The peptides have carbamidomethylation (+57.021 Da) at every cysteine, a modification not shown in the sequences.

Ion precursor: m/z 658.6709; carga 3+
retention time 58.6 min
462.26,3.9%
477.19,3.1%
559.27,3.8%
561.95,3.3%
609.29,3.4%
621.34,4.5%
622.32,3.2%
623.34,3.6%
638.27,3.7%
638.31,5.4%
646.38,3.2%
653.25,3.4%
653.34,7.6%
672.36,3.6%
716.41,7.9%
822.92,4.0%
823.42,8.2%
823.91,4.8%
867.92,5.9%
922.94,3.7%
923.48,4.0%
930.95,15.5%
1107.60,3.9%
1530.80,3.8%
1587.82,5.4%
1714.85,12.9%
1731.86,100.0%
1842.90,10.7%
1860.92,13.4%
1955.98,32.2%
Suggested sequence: LESGGGMVHGYGLAASQLAR (prob. 90%)
Mods: none
Molecular formula: C84H136N26O27S
Monoisotopic mass: 1972.9789 Da
Share of listed intensity explained: 61%
Peak identities:
y(18)	1731.86
y(19)++	930.95
y(19)	1860.92
y(18)-NH3	1714.85
y(19)-H2O	1842.90
y(7)	716.41
y(16)	1587.82
y(17)++	822.92
y(15)	1530.80
y(12)++	622.32

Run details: Proteins were proteolysed with trypsin. Run on timsTOF HT.